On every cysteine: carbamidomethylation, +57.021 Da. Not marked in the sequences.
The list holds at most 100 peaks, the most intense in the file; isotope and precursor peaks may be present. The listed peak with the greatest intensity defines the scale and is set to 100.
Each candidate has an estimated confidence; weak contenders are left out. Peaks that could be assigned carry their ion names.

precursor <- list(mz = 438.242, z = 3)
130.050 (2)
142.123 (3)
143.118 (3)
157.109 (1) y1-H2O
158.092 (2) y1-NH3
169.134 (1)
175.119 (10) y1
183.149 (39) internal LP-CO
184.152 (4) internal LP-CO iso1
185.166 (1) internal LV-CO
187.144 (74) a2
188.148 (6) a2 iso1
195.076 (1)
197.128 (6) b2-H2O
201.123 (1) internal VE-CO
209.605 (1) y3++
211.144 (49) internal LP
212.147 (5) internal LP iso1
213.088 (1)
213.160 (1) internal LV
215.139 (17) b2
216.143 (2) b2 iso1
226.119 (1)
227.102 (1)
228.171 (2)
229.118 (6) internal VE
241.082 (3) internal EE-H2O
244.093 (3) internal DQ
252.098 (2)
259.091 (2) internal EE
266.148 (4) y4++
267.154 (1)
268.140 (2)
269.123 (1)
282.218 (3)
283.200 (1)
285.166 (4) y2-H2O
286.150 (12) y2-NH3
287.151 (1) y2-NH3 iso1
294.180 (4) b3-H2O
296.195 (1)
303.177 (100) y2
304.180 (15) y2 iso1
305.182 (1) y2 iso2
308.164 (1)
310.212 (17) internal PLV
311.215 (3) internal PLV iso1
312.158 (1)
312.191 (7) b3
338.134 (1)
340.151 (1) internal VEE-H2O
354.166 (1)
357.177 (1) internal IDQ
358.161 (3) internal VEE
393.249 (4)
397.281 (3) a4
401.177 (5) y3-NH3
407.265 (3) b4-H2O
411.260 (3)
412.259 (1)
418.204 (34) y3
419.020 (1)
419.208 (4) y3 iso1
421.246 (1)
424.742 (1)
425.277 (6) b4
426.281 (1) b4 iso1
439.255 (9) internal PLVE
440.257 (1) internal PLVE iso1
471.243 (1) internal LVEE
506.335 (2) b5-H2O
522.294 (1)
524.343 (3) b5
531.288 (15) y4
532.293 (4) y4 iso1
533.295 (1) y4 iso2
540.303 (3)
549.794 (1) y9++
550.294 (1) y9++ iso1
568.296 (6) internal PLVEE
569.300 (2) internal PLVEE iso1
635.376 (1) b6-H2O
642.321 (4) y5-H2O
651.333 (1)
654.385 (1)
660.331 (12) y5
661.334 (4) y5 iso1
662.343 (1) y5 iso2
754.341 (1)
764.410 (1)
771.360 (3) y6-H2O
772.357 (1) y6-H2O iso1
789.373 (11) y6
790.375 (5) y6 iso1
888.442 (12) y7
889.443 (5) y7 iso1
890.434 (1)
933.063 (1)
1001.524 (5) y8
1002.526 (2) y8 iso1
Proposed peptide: TLPLVEEIDQR, 99%
Molecular formula: C57H97N15O20; Calculated monoisotopic mass: 1311.7034 Da; Measured neutral mass: 1311.704 Da; Residues the ladder does not order: T1-L2

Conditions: Derived from Homo sapiens. Experimental condition: method: LC-MS/MS Q Exactive. Peptides were produced with trypsin as the protease. Ions fragmented via HCD.